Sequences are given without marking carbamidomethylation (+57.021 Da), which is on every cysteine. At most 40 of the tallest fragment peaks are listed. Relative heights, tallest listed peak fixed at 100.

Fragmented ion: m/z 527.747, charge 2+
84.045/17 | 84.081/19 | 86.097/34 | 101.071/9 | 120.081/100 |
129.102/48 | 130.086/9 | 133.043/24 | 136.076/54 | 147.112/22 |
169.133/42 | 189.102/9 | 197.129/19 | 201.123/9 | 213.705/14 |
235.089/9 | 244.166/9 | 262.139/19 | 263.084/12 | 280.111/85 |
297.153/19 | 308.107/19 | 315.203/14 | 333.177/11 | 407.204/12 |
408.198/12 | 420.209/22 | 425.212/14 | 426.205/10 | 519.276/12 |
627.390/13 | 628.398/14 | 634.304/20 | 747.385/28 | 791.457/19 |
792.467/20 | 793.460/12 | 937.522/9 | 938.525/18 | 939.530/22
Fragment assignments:
147.112  y(1) +K
262.139  y(2) +D
333.177  y(3) +A
420.209  y(4) +S
519.276  y(5) +V
634.304  y(6) +D
747.385  y(7) +L
308.107  b(2) +CF
129.102  y(1)-H2O
130.086  y(1)-NH3
133.043  a(1)
280.111  a(2)
84.081  immonium K-NH3
86.097  immonium L/I
120.081  immonium F
Peptide: CFLDVSADK (99%)
Modifications: only the fixed ones | Formula: C45H71N11O16S | From protein: Peptidyl-prolyl cis-trans isomerase (DPMN_034982, A0A9D4RLG6) | Neutral mass: 1053.479 Da | Stretches of unproven order: C1-F2

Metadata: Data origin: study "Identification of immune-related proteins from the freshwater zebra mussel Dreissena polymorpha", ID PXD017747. organism=Dreissena polymorpha. The digest was prepared with trypsin. Mass spectrometer used: Q Exactive HF.